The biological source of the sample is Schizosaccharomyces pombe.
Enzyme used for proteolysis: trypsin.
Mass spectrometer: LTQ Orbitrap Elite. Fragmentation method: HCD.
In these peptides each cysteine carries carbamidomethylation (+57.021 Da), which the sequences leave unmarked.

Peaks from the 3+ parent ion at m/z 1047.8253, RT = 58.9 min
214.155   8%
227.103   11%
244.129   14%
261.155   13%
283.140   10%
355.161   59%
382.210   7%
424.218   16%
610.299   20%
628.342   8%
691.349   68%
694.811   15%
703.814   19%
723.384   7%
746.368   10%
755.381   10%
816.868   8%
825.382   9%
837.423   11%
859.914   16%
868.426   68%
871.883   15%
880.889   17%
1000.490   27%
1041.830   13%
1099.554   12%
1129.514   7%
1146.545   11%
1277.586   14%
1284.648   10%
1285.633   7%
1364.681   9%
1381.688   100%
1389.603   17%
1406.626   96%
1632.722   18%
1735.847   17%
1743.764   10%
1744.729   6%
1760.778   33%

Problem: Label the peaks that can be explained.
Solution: 261.155 (y(2) +NK), 424.218 (y(3) +Y), 610.299 (y(4) +W), 723.384 (y(5) +L), 837.423 (y(6) +N), 1000.490 (y(7) +Y), 1099.554 (y(8) +V), 1284.648 (y(10) +GQ), 1381.688 (y(11) +P), 691.349 (y(11) 2+), 755.381 (y(12) 2+ +Q), 1735.847 (y(14) +PE), 868.426 (y(14) 2+), 628.342 (b(5)), 1146.545 (b(9)), 1277.586 (b(10) +M), 1406.626 (b(11) +E), 703.814 (b(11) 2+), 1632.722 (b(13) +PE), 816.868 (b(13) 2+), 1760.778 (b(14) +Q), 880.889 (b(14) 2+), 244.129 (y(2)-NH3), 859.914 (y(14)-NH3 2+), 1129.514 (b(9)-NH3), 1389.603 (b(11)-NH3), 694.811 (b(11)-H2O 2+), 1743.764 (b(14)-NH3), 871.883 (b(14)-H2O 2+), 214.155 (a(2)), 1041.830 (prec-H2O 3+), 227.103 (PE internal), 283.140 (QPG internal), 355.161 (PEQ internal), 382.210 (PGQV internal)

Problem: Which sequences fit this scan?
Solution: QIETRPEYEMEPEQPGQVYNLWYNK
Conf.: 0.99

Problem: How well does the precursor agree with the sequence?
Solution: Taking 1047.8256 as the calculated m/z, the error equals -0.3 ppm.